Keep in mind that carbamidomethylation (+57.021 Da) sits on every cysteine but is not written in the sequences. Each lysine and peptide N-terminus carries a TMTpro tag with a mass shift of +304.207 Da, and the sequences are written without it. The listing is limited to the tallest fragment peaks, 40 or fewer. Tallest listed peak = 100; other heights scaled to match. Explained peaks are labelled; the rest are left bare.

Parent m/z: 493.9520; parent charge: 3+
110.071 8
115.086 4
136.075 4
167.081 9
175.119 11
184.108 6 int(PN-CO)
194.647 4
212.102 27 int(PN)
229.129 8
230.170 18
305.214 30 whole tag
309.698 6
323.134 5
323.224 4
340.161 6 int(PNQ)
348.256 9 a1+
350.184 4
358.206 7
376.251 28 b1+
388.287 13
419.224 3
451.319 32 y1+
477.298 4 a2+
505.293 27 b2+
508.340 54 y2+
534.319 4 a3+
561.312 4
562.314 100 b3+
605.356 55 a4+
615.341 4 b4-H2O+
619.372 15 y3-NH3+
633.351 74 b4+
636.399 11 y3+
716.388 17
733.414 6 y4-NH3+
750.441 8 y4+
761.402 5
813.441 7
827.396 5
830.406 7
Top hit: AEGAPNQGK
Estimated confidence: high, 99%
PTMs: only the fixed ones | Molecular formula: C51[13C]14H108N14[15N]4O20 | Calculated mass: 1478.8338 Da | Precursor mass error: +0.2 ppm | Share of listed intensity explained: 77% | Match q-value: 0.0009 | Protein's organism: Mus musculus | Residues whose order the peaks leave open: none

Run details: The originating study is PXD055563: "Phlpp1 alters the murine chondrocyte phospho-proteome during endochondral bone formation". Species: Mus musculus. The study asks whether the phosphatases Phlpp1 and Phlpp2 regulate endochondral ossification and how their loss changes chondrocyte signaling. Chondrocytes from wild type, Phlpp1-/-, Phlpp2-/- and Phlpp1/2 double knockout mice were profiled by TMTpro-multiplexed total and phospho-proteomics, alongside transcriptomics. Conditions of this sample: material: chondrocytes; extract: total protein (unenriched); fraction: 12. Protease used: trypsin. The measurements were made on Orbitrap Fusion Lumos.